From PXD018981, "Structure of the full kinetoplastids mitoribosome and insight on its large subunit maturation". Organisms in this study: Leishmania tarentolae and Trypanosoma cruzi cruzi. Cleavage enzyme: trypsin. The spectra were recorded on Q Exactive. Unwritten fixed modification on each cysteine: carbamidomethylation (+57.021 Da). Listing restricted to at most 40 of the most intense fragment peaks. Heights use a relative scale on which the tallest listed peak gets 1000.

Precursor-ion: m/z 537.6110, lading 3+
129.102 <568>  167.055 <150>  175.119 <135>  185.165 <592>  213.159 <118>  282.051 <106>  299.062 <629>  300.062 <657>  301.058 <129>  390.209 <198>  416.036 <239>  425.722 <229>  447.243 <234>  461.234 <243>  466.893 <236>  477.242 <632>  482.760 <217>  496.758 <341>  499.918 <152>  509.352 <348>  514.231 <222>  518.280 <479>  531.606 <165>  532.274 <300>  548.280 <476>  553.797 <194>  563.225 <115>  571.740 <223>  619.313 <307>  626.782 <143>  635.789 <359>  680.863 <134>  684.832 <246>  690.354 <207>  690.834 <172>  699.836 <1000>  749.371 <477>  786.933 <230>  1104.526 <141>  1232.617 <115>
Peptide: IVKKDVEAAAASGSAR with a calcium ion in place of two protons (+37.947 Da) (unlocalised)
How sure: 90%
Alternatives: none found
Observed mass: 1609.811 Da
Labelled peaks: y1 (175.12), y4 (390.21), y5 (477.24), y6 (548.28), y7 (619.31), y8 (690.35), y11²⁺ (514.23), y12²⁺ (571.74), y13²⁺ (635.79), y14²⁺ (699.84), y14³⁺ (466.89), y15²⁺ (749.37), y15³⁺ (499.92), b2 (213.16), b7²⁺ (425.72), b8²⁺ (461.23), b9²⁺ (496.76), b10²⁺ (532.27), y12-NH3²⁺ (563.23), y13-H2O²⁺ (626.78), y14-H2O²⁺ (690.83), a2 (185.17), prec-H2O³⁺ (531.61)